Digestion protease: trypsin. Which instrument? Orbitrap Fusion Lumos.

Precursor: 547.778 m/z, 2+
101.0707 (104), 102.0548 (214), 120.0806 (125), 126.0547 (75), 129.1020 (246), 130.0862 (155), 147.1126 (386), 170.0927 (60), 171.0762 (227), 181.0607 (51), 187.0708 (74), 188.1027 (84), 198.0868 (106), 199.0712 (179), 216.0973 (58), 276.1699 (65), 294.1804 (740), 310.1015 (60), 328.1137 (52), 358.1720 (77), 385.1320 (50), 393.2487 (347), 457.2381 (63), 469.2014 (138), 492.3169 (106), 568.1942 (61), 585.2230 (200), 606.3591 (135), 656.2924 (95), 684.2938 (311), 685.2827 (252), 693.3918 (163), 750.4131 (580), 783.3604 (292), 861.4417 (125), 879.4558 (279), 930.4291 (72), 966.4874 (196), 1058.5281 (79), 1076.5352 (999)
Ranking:
1. QSEGSNVVFK | confident
Modified residues: none | Explained intensity: 75% | Bonds covered: 9 of 9 | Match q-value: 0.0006 | Precursor neutral mass: 1093.541 Da | Order not shown by the fragments: none
Fragment ions: 294.1804 is y2, 750.4131 is y7, 147.1126 is y1, 393.2487 is y3, 684.2938 is b7-H2O, 783.3604 is b8-H2O, 879.4558 is y8, 685.2827 is b7-NH3, 129.1020 is y1-H2O, 102.0548 is E immonium, 585.2230 is b6-H2O, 966.4874 is y9, 199.0712 is b2-NH3, 693.3918 is y6, 130.0862 is y1-NH3, 606.3591 is y5, 861.4417 is y8-H2O, 120.0806 is F immonium, 492.3169 is y4, 198.0868 is b2-H2O, 101.0707 is a1, 188.1027 is a2, 358.1720 is GSNV internal, 187.0708 is EG internal, 930.4291 is b9-H2O, 276.1699 is y2-H2O, 216.0973 is b2, 328.1137 is b3-NH3, 385.1320 is b4-NH3